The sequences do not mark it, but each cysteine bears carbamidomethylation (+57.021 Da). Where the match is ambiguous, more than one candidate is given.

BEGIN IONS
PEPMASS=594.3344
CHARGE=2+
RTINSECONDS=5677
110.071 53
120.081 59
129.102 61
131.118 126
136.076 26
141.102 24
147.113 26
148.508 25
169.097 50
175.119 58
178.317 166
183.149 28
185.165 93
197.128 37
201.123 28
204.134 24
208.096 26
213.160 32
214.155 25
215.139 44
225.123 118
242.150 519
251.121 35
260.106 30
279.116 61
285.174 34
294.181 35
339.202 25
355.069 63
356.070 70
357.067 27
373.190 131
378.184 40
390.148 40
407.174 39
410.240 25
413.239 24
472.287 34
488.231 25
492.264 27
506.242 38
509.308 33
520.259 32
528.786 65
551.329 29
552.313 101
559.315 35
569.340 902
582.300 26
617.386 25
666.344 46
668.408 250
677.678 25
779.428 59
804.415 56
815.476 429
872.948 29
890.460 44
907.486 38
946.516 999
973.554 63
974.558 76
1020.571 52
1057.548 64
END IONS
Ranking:
- IQMFVPPLSR | high
Elemental formula: C55H90N14O13S | Theoretical neutral mass: 1186.6533 Da | Mass error: +0.8 ppm | Matched intensity: 71% | Bonds covered: 6 of 9 | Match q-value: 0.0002 | Observed mass: 1186.654 Da
Fragment ions: y1 = 175.119, y4 = 472.287, y5 = 569.340, y5(2+) = 285.174, y6 = 668.408, y7 = 815.476, y8 = 946.516, b2 = 242.150, b3 = 373.190, b4 = 520.259, y5-18 = 551.329, y5-17 = 552.313, y9-17 = 1057.548, y9-18(2+) = 528.786, b2-17 = 225.123, a2 = 214.155, a4 = 492.264, internal-VP = 197.128, internal-LS = 201.123, internal-MF-28 = 251.121, internal-QM = 260.106, internal-MF = 279.116, internal-VPP = 294.181, internal-MFV = 378.184, internal-QMF = 407.174, internal-QMFV = 506.242, immonium F = 120.081

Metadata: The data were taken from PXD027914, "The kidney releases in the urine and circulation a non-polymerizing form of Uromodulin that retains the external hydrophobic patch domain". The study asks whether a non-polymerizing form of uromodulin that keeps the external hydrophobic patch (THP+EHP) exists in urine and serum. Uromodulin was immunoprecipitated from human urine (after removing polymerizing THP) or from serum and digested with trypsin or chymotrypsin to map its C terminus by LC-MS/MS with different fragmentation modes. Experimental condition: organism: Homo sapiens; method: Orbitrap Fusion Lumos, trypsin digest, EThcD. The protease here was trypsin. These are HCD spectra.